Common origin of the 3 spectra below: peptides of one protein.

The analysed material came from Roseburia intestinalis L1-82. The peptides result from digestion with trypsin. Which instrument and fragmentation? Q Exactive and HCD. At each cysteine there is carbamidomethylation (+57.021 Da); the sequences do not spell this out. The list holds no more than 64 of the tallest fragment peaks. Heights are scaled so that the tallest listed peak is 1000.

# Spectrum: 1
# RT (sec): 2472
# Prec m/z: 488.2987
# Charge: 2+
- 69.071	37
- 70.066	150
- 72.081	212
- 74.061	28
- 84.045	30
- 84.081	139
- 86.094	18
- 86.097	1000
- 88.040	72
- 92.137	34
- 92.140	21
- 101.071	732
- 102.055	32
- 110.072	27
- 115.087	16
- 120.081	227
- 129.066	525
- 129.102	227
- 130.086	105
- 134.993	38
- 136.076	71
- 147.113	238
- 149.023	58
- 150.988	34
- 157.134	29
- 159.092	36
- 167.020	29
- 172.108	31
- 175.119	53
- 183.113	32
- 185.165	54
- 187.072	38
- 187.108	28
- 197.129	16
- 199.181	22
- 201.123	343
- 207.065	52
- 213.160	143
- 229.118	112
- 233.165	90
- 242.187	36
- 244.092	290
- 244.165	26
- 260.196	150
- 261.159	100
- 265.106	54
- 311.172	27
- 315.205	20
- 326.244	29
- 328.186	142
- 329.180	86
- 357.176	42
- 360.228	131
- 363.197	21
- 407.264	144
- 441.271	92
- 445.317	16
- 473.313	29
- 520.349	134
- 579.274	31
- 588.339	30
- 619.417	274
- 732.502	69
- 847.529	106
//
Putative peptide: GADIVLFIK (0.99)
Fragment matches: immonium V 72.081, immonium K-NH3 84.081, immonium L/I 86.097, immonium D 88.040, a2 101.071, immonium F 120.081, b2 129.066, y1-H2O 129.102, y1-NH3 130.086, y1 147.113, IV-CO internal 185.165, AD internal 187.072, DI-CO internal 201.123, IV internal 213.160, DI internal 229.118, LF-CO internal 233.165, y2-H2O 242.187, b3 244.092, y2 260.196, LF internal 261.159, IVL internal 326.244, DIV internal 328.186, a4 329.180, b4 357.176, VLF internal 360.228, y3 407.264, DIVL internal 441.271, IVLF internal 473.313, y4 520.349, y5 619.417, y6 732.502, y7 847.529

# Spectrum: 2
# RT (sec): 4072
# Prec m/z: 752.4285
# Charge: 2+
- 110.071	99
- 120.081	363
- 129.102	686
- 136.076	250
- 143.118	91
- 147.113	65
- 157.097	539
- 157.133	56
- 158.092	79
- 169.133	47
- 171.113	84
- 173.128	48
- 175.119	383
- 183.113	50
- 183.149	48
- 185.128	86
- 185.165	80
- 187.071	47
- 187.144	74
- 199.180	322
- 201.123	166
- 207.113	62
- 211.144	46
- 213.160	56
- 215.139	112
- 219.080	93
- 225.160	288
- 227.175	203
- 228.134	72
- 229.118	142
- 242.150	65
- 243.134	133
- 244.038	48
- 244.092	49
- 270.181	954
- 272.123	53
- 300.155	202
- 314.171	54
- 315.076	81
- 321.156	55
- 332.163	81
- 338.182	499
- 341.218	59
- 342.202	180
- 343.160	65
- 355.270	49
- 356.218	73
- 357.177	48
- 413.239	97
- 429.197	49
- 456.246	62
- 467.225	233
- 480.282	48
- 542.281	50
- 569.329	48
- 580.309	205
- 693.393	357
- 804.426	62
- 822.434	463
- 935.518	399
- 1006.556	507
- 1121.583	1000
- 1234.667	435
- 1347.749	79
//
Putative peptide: GVLLDALELLEYR (0.99)
Fragment matches: a2 129.102, immonium Y 136.076, b2 157.097, AL-CO internal 157.133, y1-NH3 158.092, y1 175.119, AL internal 185.128, VL-CO internal 185.165, DA internal 187.071, LL-CO internal 199.180, LD-CO internal 201.123, VL internal 213.160, LE-CO internal 215.139, LL internal 227.175, LD internal 229.118, LE internal 243.134, b3 270.181, LDA internal 300.155, ALE internal 314.171, y2-NH3 321.156, y2 338.182, LLD internal 342.202, LEL internal 356.218, LLDA internal 413.239, DALE internal 429.197, y3 467.225, b5-H2O 480.282, b6 569.329, y4 580.309, y5 693.393, y6-H2O 804.426, y6 822.434, y7 935.518, y8 1006.556, y9 1121.583, y10 1234.667, y11 1347.749

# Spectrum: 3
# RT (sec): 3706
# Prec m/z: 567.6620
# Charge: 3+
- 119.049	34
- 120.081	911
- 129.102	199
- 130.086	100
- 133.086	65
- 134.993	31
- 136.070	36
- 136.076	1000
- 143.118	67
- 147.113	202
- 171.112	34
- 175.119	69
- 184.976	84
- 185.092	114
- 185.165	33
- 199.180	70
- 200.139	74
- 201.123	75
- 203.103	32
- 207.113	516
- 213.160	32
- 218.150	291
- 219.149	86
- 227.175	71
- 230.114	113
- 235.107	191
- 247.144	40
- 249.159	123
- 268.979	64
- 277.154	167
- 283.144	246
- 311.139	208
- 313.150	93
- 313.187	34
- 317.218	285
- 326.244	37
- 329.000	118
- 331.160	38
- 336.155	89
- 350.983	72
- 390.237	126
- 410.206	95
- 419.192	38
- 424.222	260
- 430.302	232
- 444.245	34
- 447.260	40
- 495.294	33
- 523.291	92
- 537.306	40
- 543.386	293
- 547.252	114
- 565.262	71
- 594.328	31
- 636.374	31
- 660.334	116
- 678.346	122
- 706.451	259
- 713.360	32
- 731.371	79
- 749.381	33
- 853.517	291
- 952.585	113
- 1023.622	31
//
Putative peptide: AYTTQLAVFYLIVAK (0.99)
Fragment matches: immonium F 120.081, y1-H2O 129.102, y1-NH3 130.086, immonium Y 136.076, AV-CO internal 143.118, y1 147.113, AV internal 171.112, TT-H2O internal 185.092, IV-CO internal 185.165, LI-CO internal 199.180, y2-H2O 200.139, y2-NH3 201.123, TT internal 203.103, a2 207.113, IV internal 213.160, y2 218.150, VF-CO internal 219.149, LI internal 227.175, TQ internal 230.114, b2 235.107, VF internal 247.144, YL-CO internal 249.159, YL internal 277.154, FY-CO internal 283.144, FY internal 311.139, TTQ-H2O internal 313.150, QLA internal 313.187, y3 317.218, LIV internal 326.244, TTQ internal 331.160, b3 336.155, YLI internal 390.237, VFY internal 410.206, b4-H2O 419.192, FYL internal 424.222, y4 430.302, TTQL internal 444.245, VFYL internal 523.291, FYLI internal 537.306, y5 543.386, b5-H2O 547.252, b5 565.262, b6-H2O 660.334, b6 678.346, y6 706.451, b7-H2O 731.371, b7 749.381, y7 853.517, y8 952.585, y9 1023.622

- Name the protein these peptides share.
  Glutamine--fructose-6-phosphate aminotransferase [isomerizing] (glmS, C7G6I4).

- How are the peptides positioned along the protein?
  GVLLDALELLEYR (15-27), AYTTQLAVFYLIVAK (401-415), GADIVLFIK (538-546).

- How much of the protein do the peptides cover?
  Sequence coverage is 6% (37 of 606 residues).